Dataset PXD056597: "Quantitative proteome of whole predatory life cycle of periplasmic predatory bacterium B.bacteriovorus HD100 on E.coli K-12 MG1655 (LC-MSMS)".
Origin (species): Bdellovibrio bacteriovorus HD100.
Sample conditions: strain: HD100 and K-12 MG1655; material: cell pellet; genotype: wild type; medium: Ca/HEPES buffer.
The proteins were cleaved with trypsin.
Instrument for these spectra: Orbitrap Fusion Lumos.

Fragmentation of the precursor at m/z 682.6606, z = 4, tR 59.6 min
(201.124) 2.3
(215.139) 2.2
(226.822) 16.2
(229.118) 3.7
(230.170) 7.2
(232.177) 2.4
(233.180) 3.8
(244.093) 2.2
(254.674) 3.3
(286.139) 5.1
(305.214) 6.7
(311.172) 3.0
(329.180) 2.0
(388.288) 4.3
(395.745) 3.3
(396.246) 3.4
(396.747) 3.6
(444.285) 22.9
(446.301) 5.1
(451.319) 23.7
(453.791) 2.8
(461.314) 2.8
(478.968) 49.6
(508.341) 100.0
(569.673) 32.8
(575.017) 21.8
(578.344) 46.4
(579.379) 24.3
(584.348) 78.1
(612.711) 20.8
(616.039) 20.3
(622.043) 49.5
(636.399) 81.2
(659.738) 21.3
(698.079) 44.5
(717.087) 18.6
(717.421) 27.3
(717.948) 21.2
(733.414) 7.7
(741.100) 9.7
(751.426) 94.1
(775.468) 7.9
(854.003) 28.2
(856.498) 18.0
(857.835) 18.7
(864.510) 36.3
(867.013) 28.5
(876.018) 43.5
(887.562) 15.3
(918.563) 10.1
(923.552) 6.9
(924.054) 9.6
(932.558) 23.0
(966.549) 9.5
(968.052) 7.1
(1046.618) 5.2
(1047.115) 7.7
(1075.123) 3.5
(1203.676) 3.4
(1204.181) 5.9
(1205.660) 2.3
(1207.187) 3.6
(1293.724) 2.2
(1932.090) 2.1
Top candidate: (+304.21)-RIVVDK(+304.21)DNTTIIDGAGK(+304.21), firm
Modified residues: a TMTpro tag on the N-terminus, a TMTpro tag on K6 and a TMTpro tag on K17
Theoretical neutral mass: 2726.6112 Da
Error: +0.8 ppm
Intensity explained: 73%
Cleavages seen: 10 of 16
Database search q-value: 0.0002
Measured neutral mass: 2726.613 Da
Fragment ions: {"y(2)": 508.341, "y(5)": 751.426, "y(4)": 636.399, "b(10)^3+": 584.348, "b(7)^3+": 478.968, "b(11)^3+": 622.043, "b(13)^3+": 698.079, "b(10)^2+": 876.018, "y(6)": 864.510, "b(10)-H2O^2+": 867.013, "b(14)^3+ 13C": 717.421, "y(3)": 579.379, "y(1)": 451.319, "b(11)^2+": 932.558, "b(5)^2+": 444.285, "b(12)^3+": 659.738, "b(7)^2+": 717.948, "b(14)^3+": 717.087, "b(5)": 887.562, "b(11)-NH3^2+": 924.054, "b(13)^2+ 13C": 1047.115, "y(5)-H2O": 733.414, "b(11)-H2O^2+": 923.552, "tag ion": 305.214, "b(13)^2+": 1046.618, "IDG internal": 286.139, "ID internal": 229.118, "b(14)^2+": 1075.123, "y(2)^2+": 254.674, "b(1)": 461.314, "ID-CO internal": 201.124, "DGA internal": 244.093, "y(10)": 1293.724, "TI internal": 215.139}